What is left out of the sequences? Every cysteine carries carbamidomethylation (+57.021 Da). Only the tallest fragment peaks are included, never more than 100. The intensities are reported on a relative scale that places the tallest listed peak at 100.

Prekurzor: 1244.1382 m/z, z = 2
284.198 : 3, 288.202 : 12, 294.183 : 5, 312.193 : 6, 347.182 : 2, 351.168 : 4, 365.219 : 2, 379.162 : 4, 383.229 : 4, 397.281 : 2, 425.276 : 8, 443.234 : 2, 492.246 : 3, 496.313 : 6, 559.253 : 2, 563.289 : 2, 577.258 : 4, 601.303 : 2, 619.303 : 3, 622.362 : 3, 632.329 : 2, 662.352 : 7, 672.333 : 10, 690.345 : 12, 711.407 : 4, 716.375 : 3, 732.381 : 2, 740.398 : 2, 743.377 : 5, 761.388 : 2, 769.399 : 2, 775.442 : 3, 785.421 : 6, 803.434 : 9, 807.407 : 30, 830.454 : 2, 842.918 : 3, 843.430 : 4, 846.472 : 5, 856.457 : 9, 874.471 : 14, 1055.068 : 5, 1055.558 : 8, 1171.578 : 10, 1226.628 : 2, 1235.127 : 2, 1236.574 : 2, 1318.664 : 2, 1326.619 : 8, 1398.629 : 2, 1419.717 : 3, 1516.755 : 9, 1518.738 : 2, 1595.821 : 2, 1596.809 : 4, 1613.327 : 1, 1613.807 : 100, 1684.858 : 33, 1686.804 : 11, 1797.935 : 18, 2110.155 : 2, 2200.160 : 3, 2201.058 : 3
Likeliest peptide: ASGYPTIIAPPTFPASFHSAADLR
Certainty: 0.99
Competing matches: none
PTMs: none; Calculated mass: 2486.2594 Da; Matched intensity: 78%; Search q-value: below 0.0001; Protein: MaoC domain protein (MXAN_4673, Q1D3D4); Species: Myxococcus xanthus; Order not fixed by the main ion series: A1-Y4, P5-T6, P14-F17, S19-D22, L23-R24
Ion assignments:
- y15, 1613.807
- y16, 1684.858
- y15²⁺, 807.407
- y17, 1797.935
- b9, 874.471
- y2, 288.202
- b7, 690.345
- y11, 1171.578
- b7-H2O, 672.333
- b8, 803.434
- b9-H2O, 856.457
- y14, 1516.755
- int. PTII, 425.276
- a7, 662.352
- b8-H2O, 785.421
- int. PTIIA, 496.313
- int. PTI, 312.193
- a9, 846.472
- y20²⁺, 1055.068
- int. PTI-H2O, 294.183
- y15-NH3, 1596.809
- a4, 351.168
- b6, 577.258
- b4, 379.162
- y13, 1419.717
- y16²⁺, 842.918
- y15-H2O, 1595.821
- y7, 769.399
- b6-H2O, 559.253
- y12, 1318.664
- y6, 632.329
- precursor-H2O²⁺, 1235.127

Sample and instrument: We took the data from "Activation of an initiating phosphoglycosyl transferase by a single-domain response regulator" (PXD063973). The sample was taken from Myxococcus xanthus DK 1622. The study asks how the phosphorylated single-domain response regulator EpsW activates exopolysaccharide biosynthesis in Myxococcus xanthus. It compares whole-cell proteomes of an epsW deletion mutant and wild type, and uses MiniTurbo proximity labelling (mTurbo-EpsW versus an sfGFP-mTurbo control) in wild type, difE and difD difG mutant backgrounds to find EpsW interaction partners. Sample conditions: strain: DK1622 background; material: cells. Proteins were subjected to digestion with trypsin. Data were collected with HCD fragmentation on Orbitrap Exploris 480.